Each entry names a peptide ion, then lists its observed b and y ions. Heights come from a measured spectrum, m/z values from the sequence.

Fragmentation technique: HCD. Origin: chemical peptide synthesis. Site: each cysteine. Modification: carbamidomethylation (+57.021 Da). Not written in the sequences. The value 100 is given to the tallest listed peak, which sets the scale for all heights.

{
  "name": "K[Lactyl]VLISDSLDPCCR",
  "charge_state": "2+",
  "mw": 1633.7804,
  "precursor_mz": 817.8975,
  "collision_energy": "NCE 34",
  "moz": [175.119,300.192,413.276,526.360,611.763],
  "int": [10,100,91,5,1],
  "label": ["y(1)","b(2)","b(3)","b(4)","y(10)^2"]
}

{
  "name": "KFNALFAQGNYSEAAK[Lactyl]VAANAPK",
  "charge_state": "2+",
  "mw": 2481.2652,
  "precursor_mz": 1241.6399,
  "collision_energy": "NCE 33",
  "moz": [147.113,244.166,315.203,429.246,500.283,571.314,571.320,574.335,670.388,721.403,1562.781],
  "int": [16,100,29,29,27,64,64,31,20,23,17],
  "label": ["y(1)","y(2)","y(3)","y(4)","y(5)","y(11)^2","y(6)","b(5)","y(7)","b(6)","y(15)"]
}

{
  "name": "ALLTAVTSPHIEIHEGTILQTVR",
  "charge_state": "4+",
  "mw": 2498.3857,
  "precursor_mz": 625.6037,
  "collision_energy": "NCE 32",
  "moz": [175.119,185.128,274.187,298.213,375.235,399.260,470.297,496.282,503.294,508.790,549.306,577.320,581.656,610.667,616.378,617.346,633.862,644.350,666.374,677.372,698.383,701.052,729.462,734.734,754.925,757.445,772.429,823.455,830.509,835.449,871.981,887.531,915.497,966.021,991.557,1015.555,1016.573,1051.074,1101.598,1153.632,1266.716,1395.759,1508.843,1645.902],
  "int": [62,100,1,9,19,4,1,3,19,1,21,8,24,15,28,64,22,12,2,32,8,22,8,20,9,1,5,23,7,9,54,51,22,53,2,34,57,5,6,3,2,10,1,1],
  "label": ["y(1)","b(2)","y(2)","b(3)","y(3)","b(4)","b(5)","b(10)^2","y(4)","y(9)^2","y(14)^3","y(10)^2","y(15)^3","y(16)^3","y(5)","b(12)^2","y(11)^2","y(17)^3","b(19)^3","y(18)^3","y(12)^2","y(19)^3","y(6)","y(20)^3","y(13)^2","b(8)","y(21)^3","y(14)^2","y(7)","b(16)^2","y(15)^2","y(8)","y(16)^2","y(17)^2","b(10)","y(18)^2","y(9)","y(19)^2","y(20)^2","y(10)","y(11)","y(12)","y(13)","y(14)"]
}

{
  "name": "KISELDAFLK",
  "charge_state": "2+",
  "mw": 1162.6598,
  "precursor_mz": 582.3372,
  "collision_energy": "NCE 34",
  "moz": [147.113,242.186,260.197,329.218,407.265,458.261,478.302,571.345,593.329,686.372,706.413,757.409,835.456,904.477,922.488,1017.562,1035.572],
  "int": [40,11,17,2,15,2,22,2,8,5,12,12,7,18,100,6,36],
  "label": ["y(1)","b(2)","y(2)","b(3)","y(3)","b(4)","y(4)","b(5)","y(5)","b(6)","y(6)","b(7)","y(7)","b(8)","y(8)","b(9)","y(9)"]
}

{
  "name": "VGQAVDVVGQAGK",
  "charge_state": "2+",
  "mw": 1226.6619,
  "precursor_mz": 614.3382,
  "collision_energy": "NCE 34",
  "moz": [147.113,157.097,204.134,275.171,285.156,356.193,387.211,403.230,455.261,460.251,559.320,570.288,658.388,669.357,768.425,773.415,872.484,943.521,953.505,1024.542,1071.579,1128.601],
  "int": [4,13,16,26,61,43,1,9,7,67,51,13,33,8,1,100,72,67,1,1,2,20],
  "label": ["y(1)","b(2)","y(2)","y(3)","b(3)","b(4)","y(8)^2","y(4)","b(5)","y(5)","y(6)","b(6)","y(7)","b(7)","b(8)","y(8)","y(9)","y(10)","b(10)","b(11)","y(11)","y(12)"]
}

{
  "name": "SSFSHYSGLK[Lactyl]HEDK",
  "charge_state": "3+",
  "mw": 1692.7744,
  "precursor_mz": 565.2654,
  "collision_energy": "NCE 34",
  "moz": [147.113,175.071,262.140,264.624,322.140,364.682,391.182,409.172,421.224,449.735,493.251,528.241,546.231,574.783,643.312,652.307,686.828,709.294,716.828,728.357,760.362,774.342,796.326,803.878,841.441,853.348,898.463,966.432,985.495,1148.558,1166.548,1285.617,1372.649],
  "int": [30,51,45,20,5,11,22,3,4,13,12,90,9,19,71,3,65,15,3,56,57,6,5,30,11,18,35,15,95,100,13,6,3],
  "label": ["y(1)","b(2)","y(2)","y(4)^2","b(3)","y(5)^2","y(3)","b(4)","y(6)^2","y(7)^2","y(8)^2","y(4)","b(5)","y(9)^2","y(10)^2","b(11)^2","y(11)^2","b(6)","b(12)^2","y(5)","y(12)^2","b(13)^2","b(7)","y(13)^2","y(6)","b(8)","y(7)","b(9)","y(8)","y(9)","b(10)","y(10)","y(11)"]
}

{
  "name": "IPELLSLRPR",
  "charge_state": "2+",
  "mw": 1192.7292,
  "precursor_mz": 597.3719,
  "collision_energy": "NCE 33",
  "moz": [175.119,211.144,272.172,340.187,371.240,427.782,453.271,492.303,540.830,566.355,628.389,741.473,854.557,922.572,983.600,1019.625,1080.652],
  "int": [8,5,8,17,1,14,6,6,100,1,9,8,6,3,8,1,5],
  "label": ["y(1)","b(2)","y(2)","b(3)","y(6)^2","y(7)^2","b(4)","y(8)^2","y(9)^2","b(5)","y(5)","y(6)","y(7)","b(8)","y(8)","b(9)","y(9)"]
}

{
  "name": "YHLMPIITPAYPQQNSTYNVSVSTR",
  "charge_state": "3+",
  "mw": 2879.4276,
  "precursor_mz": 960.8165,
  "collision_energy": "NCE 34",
  "moz": [175.119,276.167,301.130,363.199,414.214,462.267,485.265,545.254,549.299,642.307,648.367,755.391,762.410,763.397,790.887,868.475,872.418,925.474,956.463,969.523,1026.521,1113.553,1137.613,1227.596,1300.676,1355.655,1483.714,1580.766],
  "int": [28,6,58,40,100,12,10,41,65,11,18,31,36,10,44,34,11,43,4,39,39,43,25,68,28,50,14,57],
  "label": ["y(1)","y(2)","b(2)","y(3)","b(3)","y(4)","b(8)^2","b(4)","y(5)","b(5)","y(6)","b(6)","y(7)","b(13)^2","y(14)^2","b(7)","y(15)^2","y(8)","y(17)^2","b(8)","y(9)","y(10)","b(10)","y(11)","b(11)","y(12)","y(13)","y(14)"]
}

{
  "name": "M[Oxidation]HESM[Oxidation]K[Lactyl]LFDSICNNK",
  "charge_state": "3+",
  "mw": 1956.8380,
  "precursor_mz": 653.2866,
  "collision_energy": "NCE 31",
  "moz": [147.113,188.103,261.156,285.102,324.609,375.199,414.144,424.667,481.210,499.224,501.176,554.744,555.766,612.257,648.212,655.773,655.824,837.379,848.328,961.412,997.441,1223.507,1310.539],
  "int": [26,4,34,29,1,37,11,94,13,1,34,3,4,5,45,1,4,6,100,40,1,1,2],
  "label": ["y(1)","y(3)^2","y(2)","b(2)","b(5)^2","y(3)","b(3)","b(6)^2","b(7)^2","y(8)^2","b(4)","b(8)^2","y(9)^2","b(9)^2","b(5)","b(10)^2","y(10)^2","y(13)^2","b(6)","b(7)","y(8)","b(9)","b(10)"]
}